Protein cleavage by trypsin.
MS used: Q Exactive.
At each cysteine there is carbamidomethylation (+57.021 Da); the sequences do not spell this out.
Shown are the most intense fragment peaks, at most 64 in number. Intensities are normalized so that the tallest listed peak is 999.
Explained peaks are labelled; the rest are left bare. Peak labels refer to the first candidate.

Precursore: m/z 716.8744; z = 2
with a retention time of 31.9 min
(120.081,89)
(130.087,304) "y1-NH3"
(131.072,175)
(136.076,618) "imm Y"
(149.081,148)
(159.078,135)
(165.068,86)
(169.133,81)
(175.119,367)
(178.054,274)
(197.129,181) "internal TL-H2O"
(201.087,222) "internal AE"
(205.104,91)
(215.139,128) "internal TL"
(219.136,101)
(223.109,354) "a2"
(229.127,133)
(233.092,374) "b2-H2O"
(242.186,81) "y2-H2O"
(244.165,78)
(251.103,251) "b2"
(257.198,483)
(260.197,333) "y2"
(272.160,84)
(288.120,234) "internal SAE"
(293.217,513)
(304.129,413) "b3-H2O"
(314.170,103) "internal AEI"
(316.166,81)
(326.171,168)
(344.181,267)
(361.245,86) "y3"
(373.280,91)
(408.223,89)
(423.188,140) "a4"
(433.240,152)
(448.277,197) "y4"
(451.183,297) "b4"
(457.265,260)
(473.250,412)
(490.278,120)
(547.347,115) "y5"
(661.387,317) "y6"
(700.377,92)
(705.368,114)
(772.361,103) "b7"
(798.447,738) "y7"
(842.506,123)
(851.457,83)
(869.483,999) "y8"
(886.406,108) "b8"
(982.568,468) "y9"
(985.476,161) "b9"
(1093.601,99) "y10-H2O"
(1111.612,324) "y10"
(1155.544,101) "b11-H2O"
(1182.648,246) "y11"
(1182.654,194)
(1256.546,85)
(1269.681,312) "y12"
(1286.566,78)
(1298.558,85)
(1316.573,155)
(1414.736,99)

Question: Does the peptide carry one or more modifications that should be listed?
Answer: None.

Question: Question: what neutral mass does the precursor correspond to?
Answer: 1431.734 Da, i.e. (m/z − 1.00728) × 2.

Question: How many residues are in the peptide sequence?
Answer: Number of residues: 13.

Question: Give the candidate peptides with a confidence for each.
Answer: YSAEIAHNVSTLK (confidence 99%)